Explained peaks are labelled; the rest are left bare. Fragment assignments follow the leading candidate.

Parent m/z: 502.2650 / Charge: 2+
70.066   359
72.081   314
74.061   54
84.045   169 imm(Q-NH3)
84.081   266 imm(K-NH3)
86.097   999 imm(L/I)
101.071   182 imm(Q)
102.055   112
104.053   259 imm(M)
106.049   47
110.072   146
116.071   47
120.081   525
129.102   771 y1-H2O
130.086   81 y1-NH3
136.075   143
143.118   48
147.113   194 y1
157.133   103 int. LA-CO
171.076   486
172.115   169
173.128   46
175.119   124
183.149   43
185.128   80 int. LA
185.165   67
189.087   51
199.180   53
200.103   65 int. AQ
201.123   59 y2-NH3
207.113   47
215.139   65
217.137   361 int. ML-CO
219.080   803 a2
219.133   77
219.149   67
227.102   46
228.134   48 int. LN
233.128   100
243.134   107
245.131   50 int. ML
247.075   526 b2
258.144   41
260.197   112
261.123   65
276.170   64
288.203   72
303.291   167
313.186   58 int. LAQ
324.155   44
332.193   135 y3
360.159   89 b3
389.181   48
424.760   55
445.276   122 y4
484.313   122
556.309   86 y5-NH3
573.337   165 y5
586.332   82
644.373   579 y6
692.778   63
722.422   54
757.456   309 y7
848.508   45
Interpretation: DMLAQLNAK 99%
Backbone bonds with an ion: 6 of 8 | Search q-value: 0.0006 | Protein: Utrophin (Utrn, E9Q6R7) | Residues: 1948-1956 | Taxon: Mus musculus | Measured neutral mass: 1002.515 Da | Order taken from the database: D1-M2, N7-A8

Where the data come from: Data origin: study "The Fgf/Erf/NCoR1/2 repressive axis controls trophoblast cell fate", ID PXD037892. The sample was taken from Mus musculus. The sample: strain: TSGFP trophoblast stem cell line; material: trophoblast stem cells; genotype: Tbl1x-3xFlag overexpression; treatment: PD0325901; dose: 3 µM; extract: anti-FLAG co-immunoprecipitation of nuclear extract, on-bead digest; method: Q Exactive HF. Protease for the digest: trypsin. Fragmentation was carried out by HCD.